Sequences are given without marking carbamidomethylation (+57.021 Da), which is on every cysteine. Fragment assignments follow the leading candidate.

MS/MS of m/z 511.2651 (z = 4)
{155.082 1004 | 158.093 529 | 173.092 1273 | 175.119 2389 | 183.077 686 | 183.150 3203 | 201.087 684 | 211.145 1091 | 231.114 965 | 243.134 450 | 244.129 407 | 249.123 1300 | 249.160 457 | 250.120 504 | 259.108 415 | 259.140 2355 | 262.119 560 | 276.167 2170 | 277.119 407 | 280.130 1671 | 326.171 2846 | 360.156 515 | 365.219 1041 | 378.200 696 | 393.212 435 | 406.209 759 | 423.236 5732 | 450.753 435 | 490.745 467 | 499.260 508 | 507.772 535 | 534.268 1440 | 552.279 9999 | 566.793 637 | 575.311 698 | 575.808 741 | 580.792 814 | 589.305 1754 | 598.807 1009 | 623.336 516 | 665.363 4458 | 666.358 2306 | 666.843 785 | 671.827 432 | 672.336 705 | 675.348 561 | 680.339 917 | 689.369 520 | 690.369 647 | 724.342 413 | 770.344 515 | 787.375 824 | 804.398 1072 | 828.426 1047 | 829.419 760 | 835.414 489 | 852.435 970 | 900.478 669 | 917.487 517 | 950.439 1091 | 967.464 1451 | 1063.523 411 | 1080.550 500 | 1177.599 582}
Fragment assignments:
| m/z | ion |
|---|---|
| 175.119 | y1 |
| 276.167 | y2 |
| 423.236 | y3 |
| 552.279 | y4 |
| 665.363 | y5 |
| 828.426 | y6 |
| 201.087 | b2 |
| 158.093 | y1-17 |
| 259.140 | y2-17 |
| 406.209 | y3-17 |
| 534.268 | y4-18 |
| 183.077 | b2-18 |
| 280.130 | b3-18 |
| 393.212 | b4-18 |
| 598.807 | b11-18^2 |
| 680.339 | b12-18^2 |
| 173.092 | a2 |
| 183.150 | internal PI-28 |
| 211.145 | internal PI |
| 231.114 | internal FT-18 |
| 243.134 | internal IE |
| 244.129 | internal DK |
| 249.123 | internal FT |
| 259.108 | internal EF-18 |
| 262.119 | internal NF |
| 277.119 | internal EF |
| 326.171 | internal PID |
Best candidate: EAPIDKKGNFNYIEFTR, good
Chemical formula: C93H140N24O28; Error: +2.2 ppm; Share of listed intensity explained: 64%; Cleavages seen: 7 of 16

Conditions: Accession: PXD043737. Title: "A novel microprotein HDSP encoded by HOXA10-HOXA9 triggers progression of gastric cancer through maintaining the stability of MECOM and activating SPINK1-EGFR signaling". Derived from Homo sapiens. Proteins were digested with trypsin. Fragmentation by HCD; spectra measured on Q Exactive HF.